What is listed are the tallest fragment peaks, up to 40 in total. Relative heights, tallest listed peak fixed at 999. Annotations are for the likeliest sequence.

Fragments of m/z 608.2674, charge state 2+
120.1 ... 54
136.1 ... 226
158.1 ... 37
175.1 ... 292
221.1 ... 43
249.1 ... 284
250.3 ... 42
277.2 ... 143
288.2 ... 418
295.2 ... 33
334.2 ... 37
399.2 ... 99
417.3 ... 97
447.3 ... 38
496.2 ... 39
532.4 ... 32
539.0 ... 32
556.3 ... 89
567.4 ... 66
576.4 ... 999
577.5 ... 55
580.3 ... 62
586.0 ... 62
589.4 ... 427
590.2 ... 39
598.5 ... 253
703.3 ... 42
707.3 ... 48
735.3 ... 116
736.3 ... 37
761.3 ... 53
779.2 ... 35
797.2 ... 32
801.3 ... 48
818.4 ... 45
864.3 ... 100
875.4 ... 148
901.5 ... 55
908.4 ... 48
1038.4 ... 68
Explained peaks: no assignments
Best match: no reliable match

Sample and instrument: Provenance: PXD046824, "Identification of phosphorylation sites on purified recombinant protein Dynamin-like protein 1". Material from Homo sapiens was analysed. The study asks whether the mitochondrial fission GTPase Drp1 is phosphorylated at S579 by ERK2 kinase. Purified recombinant wild-type Drp1 or an S600D phosphomimetic mutant was phosphorylated in vitro by ERK2 and analysed by mass spectrometry to identify phosphorylation sites. For these measurements the instrument was Orbitrap Fusion. Fragment tolerance: 0.5 m/z.